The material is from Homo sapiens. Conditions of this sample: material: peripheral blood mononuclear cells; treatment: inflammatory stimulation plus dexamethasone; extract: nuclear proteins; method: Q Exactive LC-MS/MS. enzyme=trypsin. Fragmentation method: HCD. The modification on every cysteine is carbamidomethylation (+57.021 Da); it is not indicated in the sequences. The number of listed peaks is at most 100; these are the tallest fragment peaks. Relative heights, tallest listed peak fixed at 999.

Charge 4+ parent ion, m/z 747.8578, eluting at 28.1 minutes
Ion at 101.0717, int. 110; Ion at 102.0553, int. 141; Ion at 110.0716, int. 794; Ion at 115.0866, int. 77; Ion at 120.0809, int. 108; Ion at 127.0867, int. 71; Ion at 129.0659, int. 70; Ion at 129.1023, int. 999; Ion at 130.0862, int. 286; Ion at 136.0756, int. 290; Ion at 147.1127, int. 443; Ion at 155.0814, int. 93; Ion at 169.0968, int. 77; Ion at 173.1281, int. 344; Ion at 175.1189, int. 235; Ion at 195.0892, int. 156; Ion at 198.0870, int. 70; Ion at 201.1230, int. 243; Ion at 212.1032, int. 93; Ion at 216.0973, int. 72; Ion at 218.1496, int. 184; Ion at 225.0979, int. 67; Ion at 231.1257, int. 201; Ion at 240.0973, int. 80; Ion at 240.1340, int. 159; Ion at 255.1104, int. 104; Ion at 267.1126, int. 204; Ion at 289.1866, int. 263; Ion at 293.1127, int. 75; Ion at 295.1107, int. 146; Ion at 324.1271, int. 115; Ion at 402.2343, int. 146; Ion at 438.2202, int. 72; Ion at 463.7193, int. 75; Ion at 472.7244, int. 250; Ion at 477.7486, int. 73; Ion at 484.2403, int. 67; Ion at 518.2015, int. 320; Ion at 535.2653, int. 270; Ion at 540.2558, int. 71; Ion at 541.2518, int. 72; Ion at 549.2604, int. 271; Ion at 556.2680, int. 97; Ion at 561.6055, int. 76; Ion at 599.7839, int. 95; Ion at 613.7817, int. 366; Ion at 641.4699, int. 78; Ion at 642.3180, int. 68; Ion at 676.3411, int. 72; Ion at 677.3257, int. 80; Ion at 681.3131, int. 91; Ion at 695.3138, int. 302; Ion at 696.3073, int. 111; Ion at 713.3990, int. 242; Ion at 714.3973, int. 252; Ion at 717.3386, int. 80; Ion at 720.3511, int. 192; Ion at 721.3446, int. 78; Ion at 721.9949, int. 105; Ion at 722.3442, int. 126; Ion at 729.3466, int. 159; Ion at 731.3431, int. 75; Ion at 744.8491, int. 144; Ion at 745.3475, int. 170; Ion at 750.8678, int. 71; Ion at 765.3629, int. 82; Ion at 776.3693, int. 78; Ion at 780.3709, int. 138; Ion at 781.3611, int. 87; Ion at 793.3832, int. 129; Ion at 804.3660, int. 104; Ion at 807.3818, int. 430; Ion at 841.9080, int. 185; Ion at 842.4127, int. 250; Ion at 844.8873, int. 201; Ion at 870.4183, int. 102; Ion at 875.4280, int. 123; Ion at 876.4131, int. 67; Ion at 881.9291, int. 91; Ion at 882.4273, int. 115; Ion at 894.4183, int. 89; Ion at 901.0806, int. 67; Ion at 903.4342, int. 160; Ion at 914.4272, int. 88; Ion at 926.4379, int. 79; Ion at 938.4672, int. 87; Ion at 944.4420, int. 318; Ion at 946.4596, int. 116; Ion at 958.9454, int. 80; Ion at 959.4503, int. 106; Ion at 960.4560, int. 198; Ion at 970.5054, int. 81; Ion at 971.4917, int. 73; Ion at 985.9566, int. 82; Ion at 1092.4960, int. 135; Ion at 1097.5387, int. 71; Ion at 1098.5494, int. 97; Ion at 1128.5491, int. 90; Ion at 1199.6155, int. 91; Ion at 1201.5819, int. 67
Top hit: DRMDKSAVGHEYVAEVEKHSSQTDAAK
Confidence in the match: confident, 99%
Modified residues: none
Elemental formula: C124H198N38O46S
Calculated mass: 2987.4043 Da
Protein match: Hematopoietic lineage cell-specific protein (HCLS1, P14317)
Species: Homo sapiens
Residues the ladder does not order: D1-D4, K5-S6, S21-D24
Annotation: 101.0717 -> immonium Q; 102.0553 -> immonium E; 110.0716 -> immonium H; 129.1023 -> y1-H2O+; 130.0862 -> y1-NH3+; 136.0756 -> immonium Y; 147.1127 -> y1+; 195.0892 -> int GH; 198.0870 -> int SQ-H2O; 201.1230 -> y2-NH3+; 216.0973 -> int SQ; 218.1496 -> y2+; 225.0979 -> int HS; 255.1104 -> b2-NH3+; 289.1866 -> y3+; 293.1127 -> int EY; 324.1271 -> int GHE; 463.7193 -> y9-H2O++; 472.7244 -> y9++; 518.2015 -> b4+; 540.2558 -> b10-H2O++; 549.2604 -> b10++; 613.7817 -> b11++; 642.3180 -> y12-NH3++; 695.3138 -> b12++; 720.3511 -> y7+; 744.8491 -> b13++; 745.3475 -> b13++ 13C; 750.8678 -> y14++; 776.3693 -> a7+; 780.3709 -> b14++; 804.3660 -> b7+; 807.3818 -> y8+; 844.8873 -> b15++; 881.9291 -> y16++; 882.4273 -> y16++ 13C; 894.4183 -> b16++; 903.4342 -> b8+; 926.4379 -> y9-H2O+; 944.4420 -> y9+; 946.4596 -> y17++; 958.9454 -> b17++; 959.4503 -> b17++ 13C; 960.4560 -> b9+; 1128.5491 -> y21++; 1201.5819 -> y11+